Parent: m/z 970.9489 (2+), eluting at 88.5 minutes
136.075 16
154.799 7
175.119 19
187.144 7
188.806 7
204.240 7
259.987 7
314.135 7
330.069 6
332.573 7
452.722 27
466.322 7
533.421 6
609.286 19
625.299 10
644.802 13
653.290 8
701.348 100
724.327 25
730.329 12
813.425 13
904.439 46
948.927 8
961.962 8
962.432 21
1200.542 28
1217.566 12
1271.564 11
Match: GGYFDLAPTDLGENC(+57.02)RR, probability 0.90
Mods: carbamidomethylation on C15
Theoretical neutral mass: 1939.8847 Da
Precursor error: -0.7 ppm
Explained intensity: 72%
Protein: Glutamine synthetase (BATR1942_06540, A0ABM5LWZ5)
Protein positions: 154-170
Organism: Bacillus atrophaeus
Precursor neutral mass: 1939.883 Da
Assigned peaks:
| m/z | ion |
|---|---|
| 175.119 | y1 |
| 904.439 | y7 |
| 1217.566 | y10 |
| 609.286 | y10(2+) |
| 644.802 | y11(2+) |
| 701.348 | y12(2+) |
| 653.290 | b6 |
| 724.327 | b7 |
| 1200.542 | y10-NH3 |
| 1271.564 | y11-NH3 |
| 625.299 | a6 |
| 962.432 | parent-NH3(2+) |
| 314.135 | internal PTD |
| 136.075 | Y immonium |

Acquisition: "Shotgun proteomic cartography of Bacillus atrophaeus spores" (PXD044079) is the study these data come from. The sample under study is from Bacillus atrophaeus ATCC 9372. The sample: strain: ATCC 9372; material: spores; extract: SDS-PAGE single band, trypsin digest. Protease used: trypsin. MS used: Q Exactive HF.